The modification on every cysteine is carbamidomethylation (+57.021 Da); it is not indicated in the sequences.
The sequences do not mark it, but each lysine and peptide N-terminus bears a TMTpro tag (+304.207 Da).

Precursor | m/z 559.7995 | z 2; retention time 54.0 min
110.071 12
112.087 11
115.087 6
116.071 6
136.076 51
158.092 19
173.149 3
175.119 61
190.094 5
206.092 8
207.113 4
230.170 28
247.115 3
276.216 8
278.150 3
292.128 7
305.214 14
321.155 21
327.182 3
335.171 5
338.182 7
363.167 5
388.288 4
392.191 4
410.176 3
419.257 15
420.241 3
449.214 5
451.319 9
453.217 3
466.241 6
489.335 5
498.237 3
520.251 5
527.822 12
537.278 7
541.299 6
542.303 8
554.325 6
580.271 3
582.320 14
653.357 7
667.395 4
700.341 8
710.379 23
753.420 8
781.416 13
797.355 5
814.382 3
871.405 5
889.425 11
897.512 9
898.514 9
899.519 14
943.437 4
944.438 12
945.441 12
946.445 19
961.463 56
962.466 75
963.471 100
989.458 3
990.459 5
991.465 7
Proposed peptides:
* NYAGAYR	confident, 99%
Mods: only the fixed ones; Chemical formula: C44[13C]7H76N12[15N]2O14; Monoisotopic mass: 1117.5841 Da; Share of listed intensity explained: 38%; Bond coverage: 6 of 6; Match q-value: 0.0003; Protein match: Thiosulfate:glutathione sulfurtransferase (TSTD1, Q8NFU3); Organism: Homo sapiens; Neutral mass: 1117.584 Da; Residues whose order the peaks leave open: none
Labelled peaks:
110.071 12 unassigned
112.087 11 imm(R-NH3)
115.087 6 unassigned
116.071 6 unassigned
136.076 51 imm(Y)
158.092 19 y_1-NH3
173.149 3 unassigned
175.119 61 y_1
190.094 5 unassigned
206.092 8 unassigned
207.113 4 unassigned
230.170 28 unassigned
247.115 3 unassigned
276.216 8 unassigned
278.150 3 unassigned
292.128 7 YAG internal
305.214 14 intact tag
321.155 21 y_2-NH3
327.182 3 unassigned
335.171 5 unassigned
338.182 7 y_2
363.167 5 YAGA internal
388.288 4 unassigned
392.191 4 y_3-NH3
410.176 3 unassigned
419.257 15 b_1
420.241 3 unassigned
449.214 5 y_4-NH3
451.319 9 unassigned
453.217 3 unassigned
466.241 6 y_4
489.335 5 unassigned
498.237 3 unassigned
520.251 5 y_5-NH3
527.822 12 unassigned
537.278 7 y_5
541.299 6 unassigned
542.303 8 unassigned
554.325 6 a_2
580.271 3 unassigned
582.320 14 b_2
653.357 7 b_3
667.395 4 unassigned
700.341 8 y_6
710.379 23 b_4
753.420 8 a_5
781.416 13 b_5
797.355 5 unassigned
814.382 3 unassigned
871.405 5 unassigned
889.425 11 unassigned
897.512 9 unassigned
898.514 9 unassigned
899.519 14 unassigned
943.437 4 unassigned
944.438 12 unassigned
945.441 12 unassigned
946.445 19 unassigned
961.463 56 unassigned
962.466 75 unassigned
963.471 100 unassigned
989.458 3 unassigned
990.459 5 unassigned
991.465 7 unassigned

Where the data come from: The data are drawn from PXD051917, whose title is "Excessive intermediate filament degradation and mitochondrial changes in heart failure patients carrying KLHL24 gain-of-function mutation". In terms of species, the sample is from Homo sapiens. Proteins were digested with trypsin. MS2 spectra: HCD, acquired on Orbitrap Exploris 480.